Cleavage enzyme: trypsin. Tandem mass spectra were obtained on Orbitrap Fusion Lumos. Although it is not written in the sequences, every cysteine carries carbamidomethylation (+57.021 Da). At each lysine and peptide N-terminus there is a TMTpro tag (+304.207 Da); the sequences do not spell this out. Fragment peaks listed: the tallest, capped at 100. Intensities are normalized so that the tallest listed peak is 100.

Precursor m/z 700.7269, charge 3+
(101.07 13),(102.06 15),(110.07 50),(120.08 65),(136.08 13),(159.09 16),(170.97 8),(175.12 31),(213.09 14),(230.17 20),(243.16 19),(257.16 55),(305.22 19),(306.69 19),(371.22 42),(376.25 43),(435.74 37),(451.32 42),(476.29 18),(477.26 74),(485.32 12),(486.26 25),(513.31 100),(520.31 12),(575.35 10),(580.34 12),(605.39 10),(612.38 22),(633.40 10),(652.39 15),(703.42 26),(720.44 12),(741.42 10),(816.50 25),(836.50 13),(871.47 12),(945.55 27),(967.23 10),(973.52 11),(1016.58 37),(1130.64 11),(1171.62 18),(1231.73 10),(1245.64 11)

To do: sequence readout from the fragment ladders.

Precursor m/z 700.7269, charge 3+, neutral mass 2099.159 Da.

In the y series, reading runs from the C-terminus and begins at water plus a proton (19.018):
y1 175.12: +156.10 = R
y? 476.29: +301.17 = a stretch that the mass alone does not identify
y? 575.35: +99.06 = V
y? 703.42: +128.07 = Q
y? 816.50: +113.08 = L/I
y? 945.55: +129.05 = E
y? 1016.58: +71.03 = A
The whole peptide (MH+) lies 1083.59 above the last y ion, matching a stretch that the mass alone does not identify

The b series goes from the N-terminus, and its starting value is a proton (1.007):
b1 376.25: +375.24 = A with the terminal +304.21
b2 513.31: +137.06 = H
b3 612.38: +99.07 = V
b4 741.42: +129.04 = E

Between the cleavages of b 741.42 and y 1016.58, by the precursor mass: 343.17 = a stretch that the mass alone does not identify

Result: AHVE[343.17 Da]AELQV[301.17 Da]R, incomplete where a mass is shown. L is written for L/I.

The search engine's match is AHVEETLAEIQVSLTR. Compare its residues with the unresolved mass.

343.17: ETL, 343.174 by calculation
301.17: SLT, 301.164 by calculation
Peptide mass: 2099.155 Da (calculated).

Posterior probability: 0.99
Peak labels: 101.07 imm(Q) | 102.06 imm(E) | 110.07 imm(H) | 175.12 y(1) | 257.16 b(2)++ | 305.22 intact tag | 306.69 b(3)++ | 371.22 b(4)++ | 376.25 b(1) | 435.74 b(5)++ | 476.29 y(4) | 477.26 b(6)-H2O++ | 485.32 a(2) | 486.26 b(6)++ | 513.31 b(2) | 575.35 y(5) | 612.38 b(3) | 703.42 y(6) | 741.42 b(4) | 816.50 y(7) | 945.55 y(8) | 1016.58 y(9)